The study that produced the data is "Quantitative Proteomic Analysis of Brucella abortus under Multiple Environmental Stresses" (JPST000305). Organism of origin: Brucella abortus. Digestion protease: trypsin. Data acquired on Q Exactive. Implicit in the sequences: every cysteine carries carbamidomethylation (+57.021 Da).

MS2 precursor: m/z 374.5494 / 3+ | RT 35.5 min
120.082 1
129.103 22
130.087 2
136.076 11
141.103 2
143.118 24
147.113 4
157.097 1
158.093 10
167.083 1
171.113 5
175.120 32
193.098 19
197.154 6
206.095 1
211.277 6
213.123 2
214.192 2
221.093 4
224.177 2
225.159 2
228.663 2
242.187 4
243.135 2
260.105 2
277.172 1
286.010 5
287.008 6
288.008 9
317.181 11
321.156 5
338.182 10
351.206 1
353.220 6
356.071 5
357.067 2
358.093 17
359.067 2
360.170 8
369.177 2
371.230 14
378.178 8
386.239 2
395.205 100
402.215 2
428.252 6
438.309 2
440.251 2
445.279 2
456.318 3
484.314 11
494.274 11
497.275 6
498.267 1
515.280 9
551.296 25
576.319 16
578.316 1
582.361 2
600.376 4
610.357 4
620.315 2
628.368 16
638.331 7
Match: KLEISGVGYR 99%
Modifications: none; Formula: C50H84N14O15; Calculated monoisotopic mass: 1120.6241 Da; Precursor error: +2.1 ppm; Share of listed intensity explained: 67%; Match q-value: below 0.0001; Protein: Large ribosomal subunit protein uL6 (rplF, Q57CS3); Protein's organism: Brucella abortus; Precursor neutral mass: 1120.626 Da; Order not fixed by the main ion series: none
Fragment annotation: y(1) (175.12), y(2) (338.18), y(3) (395.21), y(4) (494.27), y(5) (551.30), y(6) (638.33), y(9)++ (497.28), b(2) (242.19), b(3) (371.23), b(4) (484.31), b(6) (628.37), y(1)-NH3 (158.09), y(2)-NH3 (321.16), y(3)-NH3 (378.18), y(6)-H2O (620.32), b(2)-H2O (224.18), b(2)-NH3 (225.16), b(3)-H2O (353.22), b(5)-H2O++ (277.17), b(6)-H2O (610.36), a(2) (214.19), a(4) (456.32), a(6) (600.38), int(GV-CO) (129.10), int(GV) (157.10), int(GY-CO) (193.10), int(GY) (221.09), int(LE) (243.14), imm(Y) (136.08)